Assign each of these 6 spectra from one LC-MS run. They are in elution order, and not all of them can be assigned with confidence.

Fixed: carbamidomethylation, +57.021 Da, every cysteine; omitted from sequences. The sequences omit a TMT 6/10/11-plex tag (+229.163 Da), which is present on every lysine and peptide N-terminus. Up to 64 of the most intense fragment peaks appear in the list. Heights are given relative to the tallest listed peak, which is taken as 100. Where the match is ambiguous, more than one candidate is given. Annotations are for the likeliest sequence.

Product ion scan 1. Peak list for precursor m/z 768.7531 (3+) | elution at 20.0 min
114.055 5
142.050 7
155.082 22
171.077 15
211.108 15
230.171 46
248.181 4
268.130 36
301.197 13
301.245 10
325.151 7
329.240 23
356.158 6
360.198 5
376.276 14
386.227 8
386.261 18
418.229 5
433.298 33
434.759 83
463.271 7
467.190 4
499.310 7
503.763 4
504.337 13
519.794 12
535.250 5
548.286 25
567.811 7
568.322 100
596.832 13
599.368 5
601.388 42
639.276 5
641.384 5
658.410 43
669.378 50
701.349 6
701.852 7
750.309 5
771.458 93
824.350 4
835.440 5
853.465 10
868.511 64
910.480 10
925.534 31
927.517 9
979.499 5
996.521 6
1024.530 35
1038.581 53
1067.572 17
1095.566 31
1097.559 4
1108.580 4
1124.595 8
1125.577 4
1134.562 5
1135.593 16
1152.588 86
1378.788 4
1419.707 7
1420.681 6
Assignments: y(1) 376.28 | y(2) 433.30 | y(3) 504.34 | y(4) 601.39 | y(4)^2 301.20 | y(5) 658.41 | y(6) 771.46 | y(7) 868.51 | y(7)^2 434.76 | y(8) 925.53 | y(8)^2 463.27 | y(9) 1038.58 | y(9)^2 519.79 | y(10)^2 568.32 | y(11)^2 596.83 | y(18)^2 910.48 | y(5)-17 641.38 | int GP 155.08 | int P[+15.9949]G 171.08 | int PP[+15.9949] 211.11 | int GPP[+15.9949] 268.13 | int GPP[+15.9949]G 325.15 | int PP[+15.9949]GPP[+15.9949]G 535.25 | intact tag 230.17
Putative peptide: TGPP[+15.9949]GP[+15.9949]SGISGPP[+15.9949]GPP[+15.9949]GPAGK
Match probability: 0.20
Not ruled out: TGP[+15.9949]P[+15.9949]GPSGISGPP[+15.9949]GPP[+15.9949]GPAGK (confidence 0.10); none of these (confidence 0.70)

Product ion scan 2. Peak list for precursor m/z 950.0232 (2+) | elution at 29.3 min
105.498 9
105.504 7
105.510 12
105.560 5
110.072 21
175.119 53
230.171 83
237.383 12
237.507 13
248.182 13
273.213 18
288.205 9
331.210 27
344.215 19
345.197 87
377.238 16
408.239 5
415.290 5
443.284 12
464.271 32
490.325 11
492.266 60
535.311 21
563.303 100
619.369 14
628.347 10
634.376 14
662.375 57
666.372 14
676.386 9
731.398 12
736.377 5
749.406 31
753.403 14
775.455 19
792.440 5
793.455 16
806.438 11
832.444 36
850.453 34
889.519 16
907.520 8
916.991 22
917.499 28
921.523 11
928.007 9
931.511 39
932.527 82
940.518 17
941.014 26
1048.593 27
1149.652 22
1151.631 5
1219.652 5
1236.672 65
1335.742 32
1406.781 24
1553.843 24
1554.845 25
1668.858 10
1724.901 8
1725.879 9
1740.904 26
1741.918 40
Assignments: y(1) 175.12 | y(2) 288.21 | y(6) 666.37 | y(7) 753.40 | y(10) 1048.59 | y(11) 1149.65 | y(12) 1236.67 | y(13) 1335.74 | y(14) 1406.78 | y(15) 1553.84 | b(1) 345.20 | b(2) 492.27 | b(3) 563.30 | b(4) 662.38 | b(5) 749.41 | b(6) 850.45 | y(3)-17 408.24 | y(7)-17 736.38 | y(12)-17 1219.65 | b(5)-18 731.40 | b(6)-18 832.44 | b(7)-18 931.51 | a(2) 464.27 | a(3) 535.31 | a(4) 634.38 | precursor-18^2 940.52 | precursor-17^2 941.01 | imm H 110.07 | intact tag 230.17 | y(15) 13C 1554.85
Putative peptide: DFAVSTVPVSGPSHLR via the M+1 peak
Match probability: 0.98
Modifications: only the fixed ones
Elemental formula: C82[13C]4H137N22[15N]O25
Calculated monoisotopic mass: 1897.0261 Da

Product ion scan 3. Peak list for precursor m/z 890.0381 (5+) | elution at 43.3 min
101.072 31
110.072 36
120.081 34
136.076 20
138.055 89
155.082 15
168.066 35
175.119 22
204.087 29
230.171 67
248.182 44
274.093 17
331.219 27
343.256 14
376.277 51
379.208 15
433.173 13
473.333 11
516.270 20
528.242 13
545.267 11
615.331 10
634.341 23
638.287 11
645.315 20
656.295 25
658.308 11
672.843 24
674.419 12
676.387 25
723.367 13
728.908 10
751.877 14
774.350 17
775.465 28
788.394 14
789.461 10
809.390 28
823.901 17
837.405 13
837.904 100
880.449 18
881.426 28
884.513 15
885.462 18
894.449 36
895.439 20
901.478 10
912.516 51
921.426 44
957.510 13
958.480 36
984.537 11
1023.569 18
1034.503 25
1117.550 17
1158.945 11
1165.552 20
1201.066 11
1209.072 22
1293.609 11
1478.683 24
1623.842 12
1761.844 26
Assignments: y(1) 175.12 | y(3) 379.21 | y(4) 516.27 | y(5) 645.32 | y(6) 774.35 | y(7) 921.43 | y(8) 1034.50 | y(9) 1165.55 | y(10) 1293.61 | y(12) 1478.68 | y(15) 1761.84 | y(15)^2 881.43 | y(22)^2 1209.07 | b(1) 331.22 | b(4) 674.42 | b(5) 775.47 | b(6) 912.52 | b(9)^2 615.33 | b(10)^2 672.84 | b(11)^2 723.37 | b(12)^2 751.88 | b(13)^2 809.39 | b(14)^2 837.90 | b(15)^2 894.45 | b(16)^2 958.48 | y(14)-18^2 823.90 | int PG 155.08 | int PGYD 433.17 | int PGTSGQ 528.24 | imm Q 101.07 | imm H 110.07 | imm F 120.08 | imm Y 136.08 | intact tag 230.17
Putative peptide: TPFVTHPGYDTGN[+0.9840]GIQLPGTSGQQPSVGQQMIFEEHGFR via the M+1 peak
Match probability: 0.90
Modifications: deamidation on N13
Elemental formula: C194[13C]4H295N52[15N]O62S
Calculated monoisotopic mass: 4444.1385 Da

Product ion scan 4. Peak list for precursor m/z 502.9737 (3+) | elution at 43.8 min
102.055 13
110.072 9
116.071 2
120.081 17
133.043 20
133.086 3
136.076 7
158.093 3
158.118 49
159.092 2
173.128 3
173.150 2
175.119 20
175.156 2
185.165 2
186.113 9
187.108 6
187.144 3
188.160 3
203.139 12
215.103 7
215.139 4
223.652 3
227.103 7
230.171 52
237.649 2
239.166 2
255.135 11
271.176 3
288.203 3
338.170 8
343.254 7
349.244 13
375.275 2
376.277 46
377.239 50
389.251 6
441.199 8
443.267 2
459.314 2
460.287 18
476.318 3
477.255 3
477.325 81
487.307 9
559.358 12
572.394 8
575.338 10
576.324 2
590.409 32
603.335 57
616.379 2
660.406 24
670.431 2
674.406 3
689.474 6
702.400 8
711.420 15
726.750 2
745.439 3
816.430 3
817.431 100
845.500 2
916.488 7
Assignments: y(1) 376.28 | y(2) 477.33 | y(2)^2 239.17 | y(3) 590.41 | y(4) 689.47 | b(1) 377.24 | b(3) 603.34 | b(4) 702.40 | b(5) 817.43 | y(2)-18 459.31 | y(3)-18 572.39 | a(1) 349.24 | a(3) 575.34 | a(4) 674.41 | int VD-28 187.11 | int LT-28 187.14 | int VD 215.10 | int LT 215.14 | int PE 227.10 | int PEVD 441.20 | imm E 102.06 | imm F 120.08 | intact tag 230.17
Putative peptide: FPEVDVLTK via the M+1 peak
Match probability: 0.99
Modifications: only the fixed ones
Elemental formula: C65[13C]8H118N12[15N]2O19
Calculated monoisotopic mass: 1504.8907 Da

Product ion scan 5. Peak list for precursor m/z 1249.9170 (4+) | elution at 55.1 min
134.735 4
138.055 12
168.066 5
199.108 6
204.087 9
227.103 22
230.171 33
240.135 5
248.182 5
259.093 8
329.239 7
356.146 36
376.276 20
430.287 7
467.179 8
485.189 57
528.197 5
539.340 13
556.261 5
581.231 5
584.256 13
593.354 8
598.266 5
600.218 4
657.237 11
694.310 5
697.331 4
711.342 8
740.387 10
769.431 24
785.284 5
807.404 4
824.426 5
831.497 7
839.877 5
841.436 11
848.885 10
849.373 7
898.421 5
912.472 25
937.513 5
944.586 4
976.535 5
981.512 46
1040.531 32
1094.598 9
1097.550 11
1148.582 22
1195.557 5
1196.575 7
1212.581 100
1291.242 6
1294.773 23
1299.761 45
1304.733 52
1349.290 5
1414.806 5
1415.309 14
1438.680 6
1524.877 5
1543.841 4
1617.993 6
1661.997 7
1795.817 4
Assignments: y(1) 376.28 | y(2) 539.34 | y(4) 769.43 | y(6) 981.51 | y(7) 1094.60 | y(9) 1304.73 | y(10) 1662.00 | y(10)^2 831.50 | y(12)^2 944.59 | y(19)^2 1299.76 | y(20)^2 1349.29 | y(21)^2 1414.81 | b(1) 329.24 | b(2) 430.29 | b(3) 593.35 | b(4) 740.39 | b(5) 841.44 | b(6) 912.47 | b(7) 1040.53 | b(8) 1097.55 | b(9) 1212.58 | b(11) 1438.68 | b(14) 1795.82 | y(19)-17^2 1291.24 | b(7)-64 976.54 | b(9)-64 1148.58 | b(9)-17 1195.56 | int PE-28 199.11 | int PE 227.10 | int EE 259.09 | int PEE 356.15 | int PEEE 485.19 | int PEEEV 584.26 | intact tag 230.17 | y(21)^2 13C 1415.31
Putative peptide: VTYM[+15.9949]TAQGDPEEEVIGTVMVPGSQNNLLLKPLLPDTEYK via the M+3 peak
Match probability: 0.90
Modifications: oxidation on M4
Elemental formula: C214[13C]12H365N48[15N]3O70S2
Calculated monoisotopic mass: 4992.6324 Da

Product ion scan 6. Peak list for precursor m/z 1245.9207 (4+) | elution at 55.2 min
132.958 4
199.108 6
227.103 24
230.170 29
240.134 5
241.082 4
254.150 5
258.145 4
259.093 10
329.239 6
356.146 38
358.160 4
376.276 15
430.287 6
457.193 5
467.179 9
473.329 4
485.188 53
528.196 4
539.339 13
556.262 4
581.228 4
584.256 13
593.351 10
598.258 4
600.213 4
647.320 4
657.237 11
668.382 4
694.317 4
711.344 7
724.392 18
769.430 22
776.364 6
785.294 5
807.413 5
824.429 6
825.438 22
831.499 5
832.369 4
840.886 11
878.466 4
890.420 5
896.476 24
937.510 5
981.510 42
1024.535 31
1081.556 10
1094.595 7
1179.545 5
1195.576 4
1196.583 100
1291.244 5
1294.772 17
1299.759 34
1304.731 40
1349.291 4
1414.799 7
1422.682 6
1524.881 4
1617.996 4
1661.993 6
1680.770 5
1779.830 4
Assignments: y(1) 376.28 | y(2) 539.34 | y(3) 668.38 | y(4) 769.43 | y(6) 981.51 | y(7) 1094.60 | y(9) 1304.73 | y(10) 1661.99 | y(10)^2 831.50 | y(19)^2 1299.76 | y(20)^2 1349.29 | y(21)^2 1414.80 | b(1) 329.24 | b(2) 430.29 | b(3) 593.35 | b(4) 724.39 | b(5) 825.44 | b(6) 896.48 | b(7) 1024.54 | b(8) 1081.56 | b(9) 1196.58 | b(11) 1422.68 | b(13) 1680.77 | b(14) 1779.83 | y(19)-17^2 1291.24 | b(6)-18 878.47 | int PE-28 199.11 | int PE 227.10 | int GTV-18 240.13 | int EE-18 241.08 | int VPG 254.15 | int GTV 258.15 | int EE 259.09 | int PEE 356.15 | int EEV 358.16 | int PEEE 485.19 | int PEEEV 584.26 | int PGSQNN 598.26 | intact tag 230.17
Putative peptide: VTYMTAQGDPEEEVIGTVMVPGSQNNLLLKPLLPDTEYK via the M+3 peak
Match probability: 0.98
Modifications: only the fixed ones
Elemental formula: C214[13C]12H365N48[15N]3O69S2
Calculated monoisotopic mass: 4976.6375 Da

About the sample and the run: The material is from Homo sapiens. Experimental condition: run type: fraction series; material: synovial tissue; mixed groups: rheumatoid arthritis pools and osteoarthritis pools; extract: high pH reversed-phase peptide fraction. Digestion enzyme: trypsin. Spectra were acquired by HCD fragmentation; the instrument was Q Exactive.